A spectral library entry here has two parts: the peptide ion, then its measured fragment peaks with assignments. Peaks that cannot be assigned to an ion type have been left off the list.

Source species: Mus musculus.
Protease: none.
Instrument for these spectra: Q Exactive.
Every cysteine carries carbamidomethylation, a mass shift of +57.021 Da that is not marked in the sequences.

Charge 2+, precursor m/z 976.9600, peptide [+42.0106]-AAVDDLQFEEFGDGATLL
120.081   65 = Imm-F, 143.118   77 = int AV-CO
171.113   65 = int AV, 185.092   426 = b2
187.144   240 = int TL-CO, 212.103   59 = int GAT-H2O
215.139   267 = int TL, 230.113   39 = int GAT
245.185   218 = y2, 256.165   408 = a3
284.160   999 = b3, 286.140   168 = int AVD
301.112   26 = int GDGA, 330.129   324 = int VDD
344.146   29 = int DDL, 346.233   45 = y3
388.151   28 = int FEE-H2O, 399.186   131 = b4
401.166   547 = int AVDD, 405.176   32 = int QFE
406.162   52 = int FEE, 443.213   32 = int VDDL
472.201   92 = int DDLQ, 514.212   873 = b5
534.219   57 = int QFEE, 599.300   67 = a6
627.298   555 = b6, 793.409   27 = y8
902.424   398 = b8
P(correct): 0.99

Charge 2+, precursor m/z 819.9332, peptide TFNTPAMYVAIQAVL
101.069   176 = Imm-Q, 120.081   473 = Imm-F
132.102   47 = y1, 136.076   225 = Imm-Y
157.133   70 = int AI-CO, 169.097   62 = int PA
172.108   79 = int QA-CO, 185.128   112 = int AI
200.103   195 = int QA, 216.098   222 = int NT
221.128   439 = a2, 231.170   168 = y2
242.149   233 = int IQ, 249.122   335 = b2
262.118   41 = int FN, 299.171   142 = int QAV
313.186   215 = int AIQ, 363.166   108 = b3
384.223   135 = int AIQA, 412.255   119 = y4-H2O
430.266   53 = y4, 446.202   94 = b4-H2O
464.213   291 = b4, 562.267   155 = int PAMYV
633.307   242 = int PAMYVA, 745.329   129 = b7-H2O
763.343   82 = b7, 909.379   110 = b8-NH3
926.403   150 = b8, 1008.446   112 = b9-NH3
1025.472   552 = b9, 1078.509   168 = b10-H2O
1096.509   999 = b10, 1209.590   382 = b11
P(correct): 0.99